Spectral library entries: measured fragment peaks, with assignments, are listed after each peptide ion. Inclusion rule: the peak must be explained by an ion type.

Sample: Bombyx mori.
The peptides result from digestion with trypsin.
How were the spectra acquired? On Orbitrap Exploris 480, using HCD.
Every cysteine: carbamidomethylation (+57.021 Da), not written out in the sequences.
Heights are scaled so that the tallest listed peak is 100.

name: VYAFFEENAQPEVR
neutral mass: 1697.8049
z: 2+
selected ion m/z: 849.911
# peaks
158.092 | 2.4% "y1-NH3"
175.119 | 27.4% "y1"
186.089 | 2.2% "internal-NA"
191.118 | 12.0% "internal-AF-CO"
199.108 | 1.9% "internal-PE-CO"
207.114 | 4.7% "internal-YA-CO"
219.113 | 12.2% "internal-AF"
227.103 | 4.3% "internal-PE"
235.109 | 12.6% "internal-YA"
235.144 | 86.1% "a2"
249.124 | 4.2% "internal-FE-CO"
257.162 | 3.1% "y2-NH3"
259.093 | 3.0% "internal-EE"
263.140 | 100.0% "b2"
267.150 | 13.3% "internal-FF-CO"
274.188 | 32.2% "y2"
277.119 | 11.9% "internal-FE"
295.145 | 11.0% "internal-FF"
314.147 | 2.0% "internal-NAQ"
334.177 | 67.9% "b3"
366.183 | 9.6% "internal-AFF"
382.177 | 10.2% "internal-YAF"
403.231 | 2.5% "y3"
406.163 | 4.8% "internal-FEE"
424.186 | 4.9% "internal-FFE"
444.176 | 2.5% "internal-EENA"
453.253 | 8.8% "a4"
481.246 | 5.7% "b4"
483.258 | 15.6% "y4-NH3"
495.224 | 3.8% "internal-AFFE"
500.284 | 89.8% "y4"
520.205 | 2.5% "internal-FEEN"
529.247 | 4.5% "internal-YAFF"
553.231 | 2.2% "internal-FFEE"
610.336 | 4.6% "y5-H2O"
611.323 | 6.0% "y5-NH3"
628.344 | 23.1% "y5"
699.380 | 22.8% "y6"
710.340 | 2.1% "y12-NH3++"
796.393 | 4.7% "y7-NH3"
813.424 | 40.4% "y7"
924.451 | 6.1% "y8-H2O"
925.443 | 6.0% "y8-NH3"
942.466 | 53.7% "y8"
1053.499 | 7.6% "y9-H2O"
1054.493 | 9.3% "y9-NH3"
1071.509 | 77.5% "y9"
1201.557 | 5.3% "y10-NH3"
1218.579 | 84.7% "y10"
1365.648 | 39.4% "y11"
1436.687 | 37.3% "y12"
//
Probability correct: 0.99

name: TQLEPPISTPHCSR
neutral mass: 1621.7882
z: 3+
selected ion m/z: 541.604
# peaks
175.119 | 17.7% "y1"
202.119 | 8.3% "a2"
212.104 | 10.2% "b2-H2O"
230.114 | 100.0% "b2"
280.126 | 4.8% "y4++"
280.167 | 6.7% "internal-PIS-H2O"
298.177 | 10.5% "internal-PIS"
328.651 | 8.3% "y5++"
343.198 | 14.1% "b3"
395.229 | 5.6% "internal-PPIS"
527.759 | 18.6% "y9++"
559.240 | 5.1% "y4"
576.287 | 46.7% "y10++"
656.292 | 41.4% "y5"
757.345 | 11.4% "y6"
844.375 | 38.1% "y7"
845.378 | 40.9% "y7 isotope"
957.460 | 11.4% "y8"
1054.514 | 21.6% "y9"
//
Probability correct: 0.99

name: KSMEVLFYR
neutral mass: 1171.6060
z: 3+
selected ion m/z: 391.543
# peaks
136.076 | 38.5% "imm. Y"
158.093 | 9.6% "y1-NH3"
175.119 | 48.5% "y1"
191.085 | 6.0% "internal-SM-CO"
198.124 | 3.4% "b2-H2O"
216.135 | 4.0% "b2"
219.081 | 6.4% "internal-SM"
233.165 | 7.3% "internal-LF-CO"
243.130 | 3.9% "y3++"
261.092 | 5.3% "internal-ME"
261.159 | 4.5% "internal-LF"
321.157 | 15.7% "y2-NH3"
329.165 | 2.6% "b3-H2O"
338.183 | 37.0% "y2"
347.176 | 6.2% "b3"
348.123 | 9.0% "internal-SME"
360.159 | 4.2% "internal-MEV"
447.191 | 3.9% "internal-SMEV"
448.224 | 3.5% "a4"
458.208 | 8.2% "b4-H2O"
468.225 | 7.1% "y3-NH3"
476.217 | 19.3% "b4"
485.252 | 100.0% "y3"
547.293 | 13.6% "a5"
557.274 | 6.9% "b5-H2O"
575.287 | 24.2% "b5"
598.336 | 36.8% "y4"
688.373 | 2.4% "b6"
697.404 | 2.7% "y5"
//
Probability correct: 0.99

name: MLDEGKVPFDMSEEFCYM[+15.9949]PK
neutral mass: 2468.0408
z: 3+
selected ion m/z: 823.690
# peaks
217.137 | 100.0% "a2"
226.155 | 6.3% "y2-H2O"
244.166 | 42.8% "y2"
245.132 | 24.5% "b2"
360.158 | 25.8% "b3"
391.202 | 11.4% "y3"
414.237 | 6.0% "internal-EGKV"
430.192 | 9.7% "internal-DEGK"
554.266 | 12.5% "y4"
650.298 | 8.6% "y5-CH4SO"
674.321 | 8.4% "b6"
714.296 | 17.9% "y5"
755.379 | 7.0% "b7-H2O"
773.389 | 26.3% "b7"
797.372 | 15.0% "y6-CH4SO"
852.424 | 17.7% "b8-H2O"
861.368 | 19.3% "y6"
926.411 | 10.7% "y7-CH4SO"
1119.450 | 9.9% "y8"
1132.533 | 9.2% "b10"
1142.488 | 11.2% "y9-CH4SO"
1206.486 | 11.3% "y9"
1632.683 | 17.1% "y13-CH4SO"
1696.689 | 20.0% "y13"
//
Probability correct: 0.99

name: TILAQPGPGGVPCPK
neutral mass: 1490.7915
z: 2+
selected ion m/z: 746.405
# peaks
155.082 | 2.0% "internal-PG"
157.134 | 5.2% "internal-LA-CO"
185.129 | 13.0% "internal-LA"
187.145 | 36.5% "a2"
197.129 | 2.3% "b2-H2O"
200.103 | 4.8% "internal-AQ"
212.104 | 2.6% "internal-GPG"
215.140 | 44.6% "b2"
226.156 | 3.1% "y2-H2O"
227.177 | 1.9% "internal-IL"
244.166 | 15.2% "y2"
258.091 | 8.6% "internal-PC"
283.143 | 2.1% "internal-QPG"
309.157 | 1.3% "internal-PGPG"
310.214 | 2.6% "b3-H2O"
311.172 | 1.4% "internal-PGGV"
313.188 | 10.4% "internal-LAQ"
328.224 | 27.7% "b3"
366.178 | 2.8% "internal-PGPGG"
371.269 | 1.7% "a4"
381.252 | 3.2% "b4-H2O"
399.262 | 12.9% "b4"
404.198 | 1.9% "y3"
406.212 | 5.9% "y8++"
434.722 | 1.7% "y9++"
465.247 | 12.1% "internal-PGPGGV"
483.248 | 11.9% "y10++"
499.326 | 1.2% "a5"
501.251 | 48.1% "y4"
509.312 | 2.6% "b5-H2O"
527.322 | 1.9% "b5"
538.765 | 2.8% "y11-NH3++"
600.325 | 2.5% "y5"
657.346 | 2.9% "y6"
714.363 | 2.9% "y7"
811.415 | 13.3% "y8"
868.438 | 12.3% "y9"
965.490 | 100.0% "y10"
1076.516 | 10.5% "y11-NH3"
1093.542 | 1.9% "y11"
1164.587 | 6.1% "y12"
1277.670 | 4.3% "y13"
//
Probability correct: 0.99